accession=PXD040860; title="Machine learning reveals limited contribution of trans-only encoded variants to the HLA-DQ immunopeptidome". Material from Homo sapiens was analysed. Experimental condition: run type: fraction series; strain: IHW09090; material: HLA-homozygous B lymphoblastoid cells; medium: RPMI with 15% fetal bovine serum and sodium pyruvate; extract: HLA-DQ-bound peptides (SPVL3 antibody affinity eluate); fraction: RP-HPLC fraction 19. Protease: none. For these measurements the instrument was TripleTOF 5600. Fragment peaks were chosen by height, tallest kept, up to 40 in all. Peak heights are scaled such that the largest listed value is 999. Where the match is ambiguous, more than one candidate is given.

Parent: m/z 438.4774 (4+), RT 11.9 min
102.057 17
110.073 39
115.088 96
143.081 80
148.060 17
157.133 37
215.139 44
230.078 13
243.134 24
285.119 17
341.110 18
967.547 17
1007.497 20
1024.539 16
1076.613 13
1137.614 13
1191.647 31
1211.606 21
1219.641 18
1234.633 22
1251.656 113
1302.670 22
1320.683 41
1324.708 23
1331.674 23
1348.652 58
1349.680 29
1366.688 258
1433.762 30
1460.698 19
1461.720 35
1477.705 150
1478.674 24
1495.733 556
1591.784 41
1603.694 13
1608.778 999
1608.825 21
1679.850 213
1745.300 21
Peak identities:
148.060	y1
285.119	y2
1024.539	y8
1137.614	y9
1251.656	y10
1366.688	y11
1495.733	y12
1608.825	y13
1679.850	y14
143.081	b2
1007.497	y8-NH3
1234.633	y10-NH3
1348.652	y11-H2O
1349.680	y11-NH3
1477.705	y12-H2O
1478.674	y12-NH3
1591.784	y13-NH3
115.088	a2
215.139	internal LE-CO
230.078	internal DN
243.134	internal LE
110.073	H immonium
Putative peptide: AALEDNLARIRENHE, probability 99%
Calculated mass: 1749.8758 Da
Precursor error: +2.7 ppm
Species: Homo sapiens